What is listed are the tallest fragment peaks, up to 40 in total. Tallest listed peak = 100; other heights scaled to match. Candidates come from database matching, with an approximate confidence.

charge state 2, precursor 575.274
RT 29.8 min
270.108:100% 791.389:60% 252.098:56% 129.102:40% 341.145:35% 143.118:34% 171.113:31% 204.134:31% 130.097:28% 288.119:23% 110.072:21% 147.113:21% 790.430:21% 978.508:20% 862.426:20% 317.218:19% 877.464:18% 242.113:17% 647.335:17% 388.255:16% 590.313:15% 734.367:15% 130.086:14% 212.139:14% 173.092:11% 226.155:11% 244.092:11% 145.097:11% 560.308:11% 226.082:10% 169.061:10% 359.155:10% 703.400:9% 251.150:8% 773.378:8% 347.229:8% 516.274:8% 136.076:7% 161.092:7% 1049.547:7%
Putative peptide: [Formyl]-GTTAGSSGDALGK, probability 90%
PTMs: formylation on the N-terminus; Molecular formula: C45H76N14O21; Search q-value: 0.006; Source protein: Transcription factor E2-alpha (TCF3, P15923); Residues: 322-334; Species: Homo sapiens; Observed mass: 1148.533 Da
Annotation:
147.113,y1
204.134,y2
317.218,y3
388.255,y4
560.308,y6
647.335,y7
734.367,y8
791.389,y9
862.426,y10
288.119,b3
359.155,b4
129.102,y1-H2O
130.086,y1-NH3
773.378,y9-H2O
169.061,b2-H2O
270.108,b3-H2O
341.145,b4-H2O
143.118,internal LG-CO
145.097,internal TA-CO
171.113,internal LG
173.092,internal TA
244.092,internal GDA

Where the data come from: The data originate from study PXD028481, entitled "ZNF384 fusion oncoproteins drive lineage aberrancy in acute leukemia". The sample comes from Homo sapiens. Protease for the digest: trypsin. Instrument = Q Exactive; fragmentation = HCD.